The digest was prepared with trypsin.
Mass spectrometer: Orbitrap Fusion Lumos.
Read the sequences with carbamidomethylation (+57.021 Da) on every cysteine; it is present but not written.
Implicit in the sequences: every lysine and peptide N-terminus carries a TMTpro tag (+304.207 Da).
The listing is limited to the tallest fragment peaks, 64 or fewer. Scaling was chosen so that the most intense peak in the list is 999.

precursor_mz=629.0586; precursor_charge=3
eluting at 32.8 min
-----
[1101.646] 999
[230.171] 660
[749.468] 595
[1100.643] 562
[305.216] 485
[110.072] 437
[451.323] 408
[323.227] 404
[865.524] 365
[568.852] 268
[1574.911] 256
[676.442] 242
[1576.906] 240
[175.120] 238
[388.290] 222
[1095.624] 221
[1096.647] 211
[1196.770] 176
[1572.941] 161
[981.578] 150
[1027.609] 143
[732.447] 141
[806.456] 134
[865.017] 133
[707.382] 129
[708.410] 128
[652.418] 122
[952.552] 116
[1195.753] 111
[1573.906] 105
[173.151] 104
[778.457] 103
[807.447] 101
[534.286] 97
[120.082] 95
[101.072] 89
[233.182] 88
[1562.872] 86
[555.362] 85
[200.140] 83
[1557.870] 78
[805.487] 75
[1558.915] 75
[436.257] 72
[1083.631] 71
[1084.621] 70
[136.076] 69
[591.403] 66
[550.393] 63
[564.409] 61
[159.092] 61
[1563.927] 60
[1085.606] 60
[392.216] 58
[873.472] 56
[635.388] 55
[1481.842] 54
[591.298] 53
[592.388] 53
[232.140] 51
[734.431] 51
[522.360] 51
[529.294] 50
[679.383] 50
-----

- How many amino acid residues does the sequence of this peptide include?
  13 residues long.

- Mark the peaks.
  749.468,y7
305.216,cleaved tag
568.852,b6^2
676.442,y10^2
175.120,y1
732.447,y7-NH3
652.418,y6
534.286,b3
555.362,y5
635.388,y6-NH3
232.140,y2

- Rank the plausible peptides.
  GGDGIKPPPIIGR, very high

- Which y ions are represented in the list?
  y1, y2, y5, y6, y7 and y10.

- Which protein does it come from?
  Obg-like ATPase 1 (Ola1, Q9CZ30), residues 6 to 18.

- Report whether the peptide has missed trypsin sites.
  Zero missed sites.